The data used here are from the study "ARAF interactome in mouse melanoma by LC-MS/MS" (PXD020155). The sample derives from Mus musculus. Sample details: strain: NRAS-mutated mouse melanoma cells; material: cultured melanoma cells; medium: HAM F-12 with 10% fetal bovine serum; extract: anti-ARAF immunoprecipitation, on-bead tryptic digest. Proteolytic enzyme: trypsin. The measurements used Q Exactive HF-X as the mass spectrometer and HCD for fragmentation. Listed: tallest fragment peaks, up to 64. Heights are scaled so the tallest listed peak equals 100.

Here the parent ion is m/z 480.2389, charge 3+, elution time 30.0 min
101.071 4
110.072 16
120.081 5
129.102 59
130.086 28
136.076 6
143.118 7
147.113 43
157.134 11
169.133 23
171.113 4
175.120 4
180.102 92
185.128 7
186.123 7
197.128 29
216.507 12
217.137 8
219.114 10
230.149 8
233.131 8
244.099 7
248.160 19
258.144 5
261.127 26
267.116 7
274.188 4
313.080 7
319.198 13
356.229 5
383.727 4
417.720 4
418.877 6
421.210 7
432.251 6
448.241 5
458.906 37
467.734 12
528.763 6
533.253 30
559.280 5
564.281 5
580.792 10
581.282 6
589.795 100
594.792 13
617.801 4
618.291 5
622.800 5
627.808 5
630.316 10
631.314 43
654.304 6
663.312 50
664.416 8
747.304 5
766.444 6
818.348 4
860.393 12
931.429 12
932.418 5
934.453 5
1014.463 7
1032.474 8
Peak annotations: y1 +K = 147.113 | y2 +T = 248.160 | y3 +A = 319.198 | y4 +E = 448.241 | y8 = 934.453 | y8^2 = 467.734 | y9^2 +M = 533.253 | y10^2 +L = 589.795 | y11^2 +M(+15.99) = 663.312 | b2 +LM(+15.99) = 261.127 | y1-H2O = 129.102 | y1-NH3 = 130.086 | y2-H2O = 230.149 | y10-H2O^2 = 580.792 | y10-NH3^2 = 581.282 | y11-CH4SO^2 = 631.314 | y11-H2O^2 = 654.304 | b2-CH4SO = 197.128 | a2 = 233.131 | parent-CH4SO^3 = 458.906
Sequence: LM(+15.99)LMSRNEEATK
Chance of being right: 99%
PTMs: oxidation on M2; Molecular formula: C58H103N17O21S2; Intensity explained: 57%; Backbone bonds with an ion: 8 of 11; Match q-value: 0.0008; Source protein: RNA-binding protein FXR1 (Fxr1, Q61584); Location: 196-207; Taxon: Mus musculus